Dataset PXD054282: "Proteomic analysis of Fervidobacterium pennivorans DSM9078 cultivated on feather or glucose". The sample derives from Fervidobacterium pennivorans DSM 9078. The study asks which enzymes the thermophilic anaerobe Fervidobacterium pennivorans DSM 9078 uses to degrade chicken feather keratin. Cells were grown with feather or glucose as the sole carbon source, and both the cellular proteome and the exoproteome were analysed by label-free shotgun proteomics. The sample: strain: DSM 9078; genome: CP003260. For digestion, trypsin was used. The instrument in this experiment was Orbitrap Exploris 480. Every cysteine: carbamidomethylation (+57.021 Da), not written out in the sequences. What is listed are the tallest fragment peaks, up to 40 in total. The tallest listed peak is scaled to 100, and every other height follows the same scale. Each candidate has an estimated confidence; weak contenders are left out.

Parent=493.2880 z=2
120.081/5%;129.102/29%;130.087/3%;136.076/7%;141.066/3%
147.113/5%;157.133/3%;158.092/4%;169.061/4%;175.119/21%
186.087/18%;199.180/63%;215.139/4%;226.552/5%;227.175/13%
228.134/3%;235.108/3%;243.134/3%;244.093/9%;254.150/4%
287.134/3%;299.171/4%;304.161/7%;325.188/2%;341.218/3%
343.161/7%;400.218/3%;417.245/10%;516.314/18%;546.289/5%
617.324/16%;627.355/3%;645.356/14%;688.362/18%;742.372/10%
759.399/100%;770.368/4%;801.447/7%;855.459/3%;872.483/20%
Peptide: IINEVIER (confidence 0.99)
Modified residues: none; Formula: C43H76N12O14; Theoretical neutral mass: 984.5604 Da; Error: +1.1 ppm; Matched intensity: 68%; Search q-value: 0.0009; Source protein: Probable cell division protein WhiA (whiA, H9UDE8); Protein positions: 236-243; Organism: Fervidobacterium pennivorans; Measured neutral mass: 984.561 Da; Residues the ladder does not order: none
Assigned peaks: y6 (759.399), a2 (199.180), y1 (175.119), y7 (872.483), y4 (516.314), y5 (645.356), b2 (227.175), y3 (417.245), y6-NH3 (742.372), internal NE (244.093), y2 (304.161), internal NEV (343.161), y1-NH3 (158.092), internal IE-CO (215.139), y7-NH3 (855.459), internal IE (243.134), y3-NH3 (400.218), internal IN (228.134), y2-NH3 (287.134), b3 (341.218)